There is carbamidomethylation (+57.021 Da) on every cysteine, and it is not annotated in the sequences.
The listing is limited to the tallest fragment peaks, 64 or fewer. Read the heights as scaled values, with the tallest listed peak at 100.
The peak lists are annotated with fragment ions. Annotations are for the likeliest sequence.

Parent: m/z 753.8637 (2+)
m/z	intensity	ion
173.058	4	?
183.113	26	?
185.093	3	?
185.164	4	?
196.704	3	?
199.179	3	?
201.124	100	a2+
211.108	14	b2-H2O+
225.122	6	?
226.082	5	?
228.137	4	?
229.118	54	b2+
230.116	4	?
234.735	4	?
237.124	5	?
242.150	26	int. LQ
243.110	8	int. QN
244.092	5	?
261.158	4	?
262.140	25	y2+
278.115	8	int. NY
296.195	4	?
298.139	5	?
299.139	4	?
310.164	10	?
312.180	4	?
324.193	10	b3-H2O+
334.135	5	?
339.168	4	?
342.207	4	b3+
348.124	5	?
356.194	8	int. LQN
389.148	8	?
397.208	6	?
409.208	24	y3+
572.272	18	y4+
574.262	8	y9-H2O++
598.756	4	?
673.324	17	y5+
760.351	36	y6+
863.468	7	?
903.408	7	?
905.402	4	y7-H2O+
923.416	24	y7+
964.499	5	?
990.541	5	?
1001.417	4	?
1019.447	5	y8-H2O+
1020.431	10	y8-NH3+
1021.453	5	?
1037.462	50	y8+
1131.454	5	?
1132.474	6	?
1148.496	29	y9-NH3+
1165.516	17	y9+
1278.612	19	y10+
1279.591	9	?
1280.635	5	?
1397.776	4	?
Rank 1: EVLQNYSTYFDK (confident, 99%)
Mods: none | Theoretical neutral mass: 1505.7038 Da | Share of listed intensity explained: 72% | Cleavages seen: 9 of 11 | Measured neutral mass: 1505.713 Da

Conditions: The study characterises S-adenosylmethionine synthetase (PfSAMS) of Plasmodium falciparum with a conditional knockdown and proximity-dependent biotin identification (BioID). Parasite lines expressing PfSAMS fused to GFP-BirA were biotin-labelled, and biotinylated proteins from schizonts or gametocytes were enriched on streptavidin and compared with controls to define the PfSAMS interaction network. Biotin labelling (50 µM); streptavidin bead enrichment; SP3 tryptic digestion; nanoLC on HSS-T3 C18 with a 40-min gradient; Orbitrap Exploris 480 positive-mode DDA Top10; label-free quantification in MaxQuant; three technical replicates. Experimental condition: organism: Plasmodium falciparum; strain: NF54; extract: streptavidin pull-down of biotinylated proteins; method: nanoLC-MS/MS Orbitrap Exploris 480 DDA positive mode. The proteins had been digested by trypsin. Ion dissociation was performed by HCD.